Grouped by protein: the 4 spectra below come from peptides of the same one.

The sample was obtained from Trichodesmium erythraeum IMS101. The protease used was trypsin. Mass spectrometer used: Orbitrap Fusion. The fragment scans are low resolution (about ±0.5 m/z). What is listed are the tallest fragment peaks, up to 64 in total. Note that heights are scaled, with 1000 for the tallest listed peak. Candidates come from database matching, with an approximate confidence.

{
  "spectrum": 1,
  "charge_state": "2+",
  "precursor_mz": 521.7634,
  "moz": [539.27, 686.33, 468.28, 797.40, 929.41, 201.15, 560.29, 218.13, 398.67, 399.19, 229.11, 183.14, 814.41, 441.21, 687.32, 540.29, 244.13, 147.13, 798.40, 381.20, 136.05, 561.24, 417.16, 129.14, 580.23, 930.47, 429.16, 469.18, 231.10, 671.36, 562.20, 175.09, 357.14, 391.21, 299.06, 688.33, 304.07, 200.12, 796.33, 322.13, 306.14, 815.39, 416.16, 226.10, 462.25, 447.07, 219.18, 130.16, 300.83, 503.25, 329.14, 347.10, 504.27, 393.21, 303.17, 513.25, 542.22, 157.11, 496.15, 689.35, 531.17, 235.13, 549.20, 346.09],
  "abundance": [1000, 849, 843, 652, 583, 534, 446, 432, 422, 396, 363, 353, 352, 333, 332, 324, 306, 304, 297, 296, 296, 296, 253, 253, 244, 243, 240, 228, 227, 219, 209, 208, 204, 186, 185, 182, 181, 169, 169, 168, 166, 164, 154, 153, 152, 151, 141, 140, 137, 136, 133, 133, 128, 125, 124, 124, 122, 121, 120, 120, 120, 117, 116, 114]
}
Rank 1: LDQFASYAK
Conf.: 0.99
Peak assignments:
129.14: y1-H2O
136.05: Imm-Y
147.13: y1
200.12: y2-H2O
201.15: a2
218.13: y2
229.11: b2
329.14: a3
357.14: b3
381.20: y3
468.28: y4
469.18: y4 M+1
539.27: y5
540.29: y5 M+1
686.33: y6
687.32: y6 M+1
814.41: y7
815.39: y7 M+1
929.41: y8
930.47: y8 M+1

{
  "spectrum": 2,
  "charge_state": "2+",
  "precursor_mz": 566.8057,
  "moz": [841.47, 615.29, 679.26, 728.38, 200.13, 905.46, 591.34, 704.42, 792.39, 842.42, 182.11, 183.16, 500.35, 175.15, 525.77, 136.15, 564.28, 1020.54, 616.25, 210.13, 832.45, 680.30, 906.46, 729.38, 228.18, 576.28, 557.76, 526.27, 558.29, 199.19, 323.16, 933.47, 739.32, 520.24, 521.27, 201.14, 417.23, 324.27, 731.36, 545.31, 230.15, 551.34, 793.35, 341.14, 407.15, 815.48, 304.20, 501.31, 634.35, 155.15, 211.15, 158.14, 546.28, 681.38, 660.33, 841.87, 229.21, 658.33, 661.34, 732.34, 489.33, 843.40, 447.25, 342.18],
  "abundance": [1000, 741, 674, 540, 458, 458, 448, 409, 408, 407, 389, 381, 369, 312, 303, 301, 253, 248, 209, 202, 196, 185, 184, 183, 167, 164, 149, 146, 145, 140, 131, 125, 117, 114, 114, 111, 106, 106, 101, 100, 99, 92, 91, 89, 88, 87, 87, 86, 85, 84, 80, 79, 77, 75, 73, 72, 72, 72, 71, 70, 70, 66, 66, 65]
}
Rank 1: QVLIDM(ox)LER
Conf.: 0.99
Peak assignments:
158.14: y1-NH3
175.15: y1
200.13: a2
210.13: b2-H2O
228.18: b2
304.20: y2
323.16: b3-H2O
341.14: b3
417.23: y3
551.34: b5-H2O
557.76: precursor-H2O(2+)
564.28: y4
679.26: y5
680.30: y5 M+1
792.39: y6
793.35: y6 M+1
905.46: y7
906.46: y7 M+1

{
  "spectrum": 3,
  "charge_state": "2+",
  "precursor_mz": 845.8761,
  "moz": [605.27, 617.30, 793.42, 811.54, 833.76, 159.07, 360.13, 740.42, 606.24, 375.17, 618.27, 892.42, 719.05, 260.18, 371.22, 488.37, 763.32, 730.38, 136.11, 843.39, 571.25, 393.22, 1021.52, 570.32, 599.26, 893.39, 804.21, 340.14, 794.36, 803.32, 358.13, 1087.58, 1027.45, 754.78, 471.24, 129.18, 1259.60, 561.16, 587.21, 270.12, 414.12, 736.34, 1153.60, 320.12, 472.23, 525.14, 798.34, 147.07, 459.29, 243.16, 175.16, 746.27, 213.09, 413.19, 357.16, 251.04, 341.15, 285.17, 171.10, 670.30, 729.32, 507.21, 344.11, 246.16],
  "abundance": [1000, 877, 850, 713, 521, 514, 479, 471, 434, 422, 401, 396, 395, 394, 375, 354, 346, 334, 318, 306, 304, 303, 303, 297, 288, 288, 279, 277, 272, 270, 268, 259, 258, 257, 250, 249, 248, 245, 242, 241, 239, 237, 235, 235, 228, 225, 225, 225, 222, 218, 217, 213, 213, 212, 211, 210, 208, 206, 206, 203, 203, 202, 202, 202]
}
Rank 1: YSSSNMEVGMPDFVK
Conf.: 0.99
Peak assignments:
147.07: y1
246.16: y2
251.04: b2
320.12: b3-H2O
375.17: y3-H2O
393.22: y3
587.21: y5-H2O
605.27: y5
606.24: y5 M+1
670.30: b6
736.34: y6
793.42: y7
794.36: y7 M+1
892.42: y8
893.39: y8 M+1
1021.52: y9

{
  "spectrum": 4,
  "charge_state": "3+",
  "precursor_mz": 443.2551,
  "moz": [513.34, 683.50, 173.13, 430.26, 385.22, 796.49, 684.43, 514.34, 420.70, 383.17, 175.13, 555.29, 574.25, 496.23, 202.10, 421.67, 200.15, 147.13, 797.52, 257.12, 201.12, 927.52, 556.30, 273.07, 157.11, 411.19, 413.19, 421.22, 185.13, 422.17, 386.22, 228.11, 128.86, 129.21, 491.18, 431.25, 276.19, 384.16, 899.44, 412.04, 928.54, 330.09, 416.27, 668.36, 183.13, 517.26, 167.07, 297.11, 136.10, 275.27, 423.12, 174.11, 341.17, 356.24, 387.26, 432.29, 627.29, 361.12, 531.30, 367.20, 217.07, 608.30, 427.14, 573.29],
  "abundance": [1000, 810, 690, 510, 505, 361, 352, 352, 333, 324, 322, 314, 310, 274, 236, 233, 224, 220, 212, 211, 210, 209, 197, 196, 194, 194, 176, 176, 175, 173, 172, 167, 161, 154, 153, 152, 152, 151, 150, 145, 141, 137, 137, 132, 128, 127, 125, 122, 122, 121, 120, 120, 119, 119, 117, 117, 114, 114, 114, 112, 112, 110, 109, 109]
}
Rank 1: SNAQMIGLPIRK
Conf.: 0.99
Peak assignments:
147.13: y1
202.10: b2
273.07: b3
383.17: b4-H2O
416.27: y3
513.34: y4
514.34: y4 M+1
627.29: b6-H2O
683.50: y6
684.43: y6 M+1
796.49: y7
797.52: y7 M+1
927.52: y8
928.54: y8 M+1

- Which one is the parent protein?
  Acetolactate synthase (Tery_2843, Q110Q7).

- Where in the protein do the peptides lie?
  LDQFASYAK (302-310), QVLIDMLER (337-345), YSSSNMEVGMPDFVK (502-516), SNAQMIGLPIRK (569-580).

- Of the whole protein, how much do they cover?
  Coverage 8% (45/587 residues).